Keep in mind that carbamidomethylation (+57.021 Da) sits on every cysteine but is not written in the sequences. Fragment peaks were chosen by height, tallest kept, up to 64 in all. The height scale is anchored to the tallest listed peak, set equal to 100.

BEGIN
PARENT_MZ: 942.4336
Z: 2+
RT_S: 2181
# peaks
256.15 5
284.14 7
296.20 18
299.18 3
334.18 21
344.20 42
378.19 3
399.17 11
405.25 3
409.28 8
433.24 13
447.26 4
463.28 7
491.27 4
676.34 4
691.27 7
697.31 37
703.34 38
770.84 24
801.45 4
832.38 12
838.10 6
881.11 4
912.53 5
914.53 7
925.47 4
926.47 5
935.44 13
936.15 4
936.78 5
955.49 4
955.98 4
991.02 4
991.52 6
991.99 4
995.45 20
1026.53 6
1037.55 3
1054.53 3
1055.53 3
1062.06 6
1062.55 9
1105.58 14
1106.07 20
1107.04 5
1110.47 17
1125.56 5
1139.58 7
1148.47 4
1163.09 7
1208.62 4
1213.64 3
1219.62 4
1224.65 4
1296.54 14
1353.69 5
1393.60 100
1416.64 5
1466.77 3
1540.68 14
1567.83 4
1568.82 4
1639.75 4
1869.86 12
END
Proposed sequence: LMVFPWDYEPSTGDAR - 0.99
Theoretical neutral mass: 1882.8560 Da
Cleavages seen: 8 of 15
Protein: Phosphoribosyl transferase domain protein (MXAN_1075, Q1DDD8)
Measured neutral mass: 1882.853 Da
Termini: one end was not made by the enzyme
Stretches of unproven order: L1-M2, P10-R16
Peaks accounted for: int(PW-CO) 256.15; int(PW) 284.14; b3 344.20; int(MVF) 378.19; int(PWD) 399.17; a4 463.28; b4 491.27; int(PWDYE) 691.27; y12++ 697.31; y7 703.34; y13++ 770.84; y8 832.38; y9 995.45; y10 1110.47; y11 1296.54; y12 1393.60; y13 1540.68; y14 1639.75

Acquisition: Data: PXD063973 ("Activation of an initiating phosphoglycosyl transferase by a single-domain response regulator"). The origin of the sample is Myxococcus xanthus DK 1622. The sample: strain: DK1622 background; material: cells. Digestion was done with trypsin. Note that the data were acquired on Orbitrap Exploris 480 with HCD fragmentation.